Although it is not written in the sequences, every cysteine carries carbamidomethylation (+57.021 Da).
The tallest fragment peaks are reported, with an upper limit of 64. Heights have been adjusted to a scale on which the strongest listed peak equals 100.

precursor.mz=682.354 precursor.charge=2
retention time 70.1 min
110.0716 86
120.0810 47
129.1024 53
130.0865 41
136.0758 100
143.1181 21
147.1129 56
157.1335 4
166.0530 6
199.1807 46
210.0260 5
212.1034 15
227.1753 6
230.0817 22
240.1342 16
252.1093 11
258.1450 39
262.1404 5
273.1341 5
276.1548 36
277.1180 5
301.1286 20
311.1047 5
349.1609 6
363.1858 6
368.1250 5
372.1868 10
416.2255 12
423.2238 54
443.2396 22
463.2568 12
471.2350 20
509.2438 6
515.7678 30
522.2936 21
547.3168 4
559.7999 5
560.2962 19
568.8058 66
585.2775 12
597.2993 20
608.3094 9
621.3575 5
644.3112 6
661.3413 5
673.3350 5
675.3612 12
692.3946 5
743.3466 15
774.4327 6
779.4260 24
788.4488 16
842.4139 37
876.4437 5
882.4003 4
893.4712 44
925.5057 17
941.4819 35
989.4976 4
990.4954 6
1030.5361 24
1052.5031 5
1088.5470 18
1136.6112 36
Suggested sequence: GLYHNSAVVFEK (firm)
Calculated monoisotopic mass: 1362.6932 Da | Share of listed intensity explained: 71% | Bonds covered: 10 of 11 | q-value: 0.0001
Labelled peaks:
110.0716 86 (imm(H))
120.0810 47 (imm(F))
129.1024 53 (y1-H2O)
130.0865 41 (y1-NH3)
136.0758 100 (imm(Y))
143.1181 21 (a2)
147.1129 56 (y1)
157.1335 4 (?)
166.0530 6 (?)
199.1807 46 (?)
210.0260 5 (?)
212.1034 15 (?)
227.1753 6 (?)
230.0817 22 (?)
240.1342 16 (?)
252.1093 11 (internal-HN)
258.1450 39 (y2-H2O)
262.1404 5 (?)
273.1341 5 (internal-YH-CO)
276.1548 36 (y2)
277.1180 5 (internal-FE)
301.1286 20 (internal-YH)
311.1047 5 (?)
349.1609 6 (?)
363.1858 6 (?)
368.1250 5 (?)
372.1868 10 (internal-NSAV)
416.2255 12 (?)
423.2238 54 (y3)
443.2396 22 (a4)
463.2568 12 (?)
471.2350 20 (b4)
509.2438 6 (?)
515.7678 30 (y9²⁺)
522.2936 21 (y4)
547.3168 4 (?)
559.7999 5 (?)
560.2962 19 (?)
568.8058 66 (?)
585.2775 12 (b5)
597.2993 20 (y10²⁺)
608.3094 9 (?)
621.3575 5 (y5)
644.3112 6 (?)
661.3413 5 (?)
673.3350 5 (?)
675.3612 12 (y6-NH3)
692.3946 5 (y6)
743.3466 15 (b7)
774.4327 6 (?)
779.4260 24 (y7)
788.4488 16 (?)
842.4139 37 (b8)
876.4437 5 (y8-NH3)
882.4003 4 (?)
893.4712 44 (y8)
925.5057 17 (?)
941.4819 35 (b9)
989.4976 4 (?)
990.4954 6 (?)
1030.5361 24 (y9)
1052.5031 5 (?)
1088.5470 18 (b10)
1136.6112 36 (?)
Probable co-eluting peptide: IIPNHLQAITDK, charge 2, m/z 681.89; its peaks: 227.1753 b2 | 262.1404 y2 | 363.1858 y3 | 788.4488 y7 | 925.5057 y8 | 1136.6112 y10

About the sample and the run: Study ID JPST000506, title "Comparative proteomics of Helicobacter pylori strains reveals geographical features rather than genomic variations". Recorded for this sample: organism: Helicobacter pylori. Enzymatic digestion was performed using trypsin.